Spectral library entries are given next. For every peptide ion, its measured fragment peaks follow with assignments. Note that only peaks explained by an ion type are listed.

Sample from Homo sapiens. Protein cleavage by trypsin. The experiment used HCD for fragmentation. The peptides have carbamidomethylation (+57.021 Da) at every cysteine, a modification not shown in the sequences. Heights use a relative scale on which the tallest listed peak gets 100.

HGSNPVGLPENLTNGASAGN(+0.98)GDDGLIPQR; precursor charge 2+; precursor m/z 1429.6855
175.118	4	y1
195.087	5	b2
378.151	4	b4-H2O
383.203	12	y3-NH3
396.161	25	b4
400.228	73	y3
513.312	4	y4
592.283	24	b6
649.299	6	b7
683.417	83	y6
734.392	16	a8
744.375	6	b15^2
745.374	13	b8-NH3
762.386	80	b8
798.440	29	y7
970.491	100	y9
988.479	4	b10
1142.556	4	y11
1215.611	10	b12
1232.101	4	y25^2
1289.120	4	y26^2
1300.614	12	y13
1420.678	24	precursor-H2O^2
1421.179	63	precursor-NH3^2
1542.720	10	y16
1558.749	11	b16
1643.759	11	y17
1870.872	5	y19
1871.850	6	b20-NH3
1888.872	32	b20
2060.891	9	b22
2096.990	46	y21
2175.951	23	b23
2267.057	13	y23
2459.120	10	b26
Assignment confidence: 99%

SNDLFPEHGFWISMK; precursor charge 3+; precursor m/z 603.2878
110.071	10	imm H
120.081	35	imm F
129.102	11	y1-H2O
130.086	9	y1-NH3
147.113	18	y1
159.091	2	imm W
174.087	5	a2
184.072	2	b2-H2O
185.056	19	b2-NH3
199.107	6	internal PE-CO
201.123	14	internal IS
202.082	45	b2
217.133	3	internal FP-CO
227.102	8	internal PE
229.118	14	internal DL
230.077	6	internal ND
233.164	7	internal LF-CO
245.127	5	internal FP
249.098	5	internal EH-H2O
261.160	2	internal LF
267.108	3	internal EH
278.153	12	y2
299.098	7	b3-H2O
300.082	23	b3-NH3
317.109	56	b3
343.158	5	internal NDL
347.175	2	y3-H2O
364.161	8	internal PEH
365.186	27	y3
374.171	2	internal FPE
376.185	2	internal DLF
391.177	2	internal GFW
402.195	5	a4
413.166	12	b4-NH3
430.190	4	b4
478.268	6	y4
503.252	41	y8^2
511.233	3	internal FPEH
558.769	5	y9-H2O^2
560.236	2	b5-NH3
567.774	11	y9^2
607.293	15	y10-H2O^2
616.299	100	y10^2
664.344	9	y5
680.826	6	y11-H2O^2
689.834	74	y11^2
746.373	2	y12^2
746.878	3	y12^2 M+1
754.331	4	internal PEHGFW
803.891	17	y13^2
811.415	7	y6
868.435	42	y7
1005.500	20	y8
1134.539	12	y9
1231.593	30	y10
Assignment confidence: 99%

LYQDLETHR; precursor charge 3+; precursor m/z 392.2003
110.072	4	imm H
112.087	1	imm R-NH3
136.076	100	imm Y
156.593	1	y2^2
158.093	1	y1-NH3
175.119	28	y1
201.124	9	internal DL-CO
207.117	4	y3^2
215.140	1	internal LE-CO
229.117	2	internal DL
239.114	2	internal TH
243.135	3	internal LE
244.093	10	internal QD
249.160	44	a2
262.632	4	y4-H2O^2
271.638	2	y4^2
277.154	5	b2
292.129	12	internal YQ
295.152	2	y2-NH3
312.180	15	y2
319.175	1	y5-H2O^2
328.180	6	y5^2
357.176	2	internal QDL
385.693	5	y6^2
395.215	1	y3-H2O
396.198	1	y3-NH3
407.157	7	internal YQD
413.226	41	y3
440.718	45	y7-H2O^2
441.212	50	y7-NH3^2
449.723	7	y7^2
520.239	4	b4
522.746	1	y8-NH3^2
524.255	9	y4-H2O
531.256	13	y8^2
542.269	34	y4
637.347	3	y5-H2O
655.352	27	y5
752.370	4	y6-H2O
753.359	3	y6-NH3
770.379	49	y6
881.412	8	y7-NH3
898.439	5	y7
Assignment confidence: 99%